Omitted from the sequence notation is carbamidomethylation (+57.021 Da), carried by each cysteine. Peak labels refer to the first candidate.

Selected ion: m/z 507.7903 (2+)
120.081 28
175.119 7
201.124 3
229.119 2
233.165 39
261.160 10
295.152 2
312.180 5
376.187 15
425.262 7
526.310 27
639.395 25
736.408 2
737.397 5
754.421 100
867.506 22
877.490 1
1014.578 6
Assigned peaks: [(175.119, "y1 +R"), (312.180, "y2 +H"), (425.262, "y3 +L"), (526.310, "y4 +T"), (639.395, "y5 +I"), (754.421, "y6 +D"), (867.506, "y7 +L"), (261.160, "b2 +FL"), (376.187, "b3 +D"), (295.152, "y2-NH3"), (736.408, "y6-H2O"), (737.397, "y6-NH3"), (233.165, "a2"), (1014.578, "precursor"), (201.124, "LD-CO internal"), (229.119, "LD internal"), (120.081, "immonium F")]
What it could be:
* FLDITLHR (confidence 99%)
Elemental formula: C47H75N13O12; Calculated monoisotopic mass: 1013.5658 Da; Error: +0.2 ppm; Matched intensity: 100%; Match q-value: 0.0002; Stretches of unproven order: none

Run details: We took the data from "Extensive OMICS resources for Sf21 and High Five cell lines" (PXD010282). Species in the dataset: Spodoptera frugiperda and Trichoplusia ni. Proteins were digested with trypsin. These are deconvoluted peaks, so an ion of higher charge, the precursor included, can appear at its 1+ m/z.